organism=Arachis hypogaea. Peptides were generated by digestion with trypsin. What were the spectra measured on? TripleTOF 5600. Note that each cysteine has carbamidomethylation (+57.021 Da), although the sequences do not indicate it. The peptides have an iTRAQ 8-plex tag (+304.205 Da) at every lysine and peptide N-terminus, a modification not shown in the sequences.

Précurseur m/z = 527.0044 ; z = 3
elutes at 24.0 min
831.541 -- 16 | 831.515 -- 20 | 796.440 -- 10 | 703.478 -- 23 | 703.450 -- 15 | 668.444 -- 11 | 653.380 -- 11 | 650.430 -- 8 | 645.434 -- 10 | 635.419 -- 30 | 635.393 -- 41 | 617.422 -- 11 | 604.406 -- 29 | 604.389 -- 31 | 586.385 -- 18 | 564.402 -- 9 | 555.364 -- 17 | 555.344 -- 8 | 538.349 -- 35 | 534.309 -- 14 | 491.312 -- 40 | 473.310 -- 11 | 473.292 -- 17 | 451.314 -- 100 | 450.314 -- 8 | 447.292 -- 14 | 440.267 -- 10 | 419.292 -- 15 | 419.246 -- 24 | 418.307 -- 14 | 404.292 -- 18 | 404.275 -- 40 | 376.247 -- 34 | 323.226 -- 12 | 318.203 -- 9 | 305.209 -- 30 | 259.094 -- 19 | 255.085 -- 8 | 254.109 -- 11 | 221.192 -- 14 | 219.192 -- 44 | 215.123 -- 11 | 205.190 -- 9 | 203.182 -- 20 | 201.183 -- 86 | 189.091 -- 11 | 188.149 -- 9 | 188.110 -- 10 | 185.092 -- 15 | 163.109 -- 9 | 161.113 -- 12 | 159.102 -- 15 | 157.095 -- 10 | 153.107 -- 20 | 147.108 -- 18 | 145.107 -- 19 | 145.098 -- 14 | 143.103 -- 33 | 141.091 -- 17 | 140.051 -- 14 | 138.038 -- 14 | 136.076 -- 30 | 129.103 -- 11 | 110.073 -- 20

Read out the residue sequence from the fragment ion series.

Precursor m/z 527.0044 at 3+ works out to 1577.991 Da neutral mass.

y series, read from the C-terminus, starting from water plus a proton (19.018):
y1 451.314: +432.296 = K(+304.21)
y2 538.349: +87.035 = S
y3 635.393: +97.044 = P
Gap between the last y ion and the whole peptide (MH+): 943.61 = a gap, left open

The b series is read from the N-terminus and starts from a proton (1.007):
b1 404.275: +403.268 = V with the terminal +304.21
b2 491.312: +87.037 = S
b3 604.389: +113.077 = L/I
b4 703.450: +99.061 = V
b5 831.515: +128.065 = Q

Between the cleavages of b 831.515 and y 635.393, by the precursor mass: 113.10 = L/I

The matching peptide is VSLVQIPSK; 1577.997 Da is its calculated mass. The mass differences alone cannot distinguish L from I.

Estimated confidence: 99%
Ion assignments: [(305.209, "intact tag"), (318.203, "y3++"), (404.275, "b1"), (451.314, "y1"), (473.292, "b2-H2O"), (491.312, "b2"), (538.349, "y2"), (586.385, "b3-H2O"), (604.389, "b3"), (635.393, "y3"), (703.450, "b4"), (831.515, "b5")]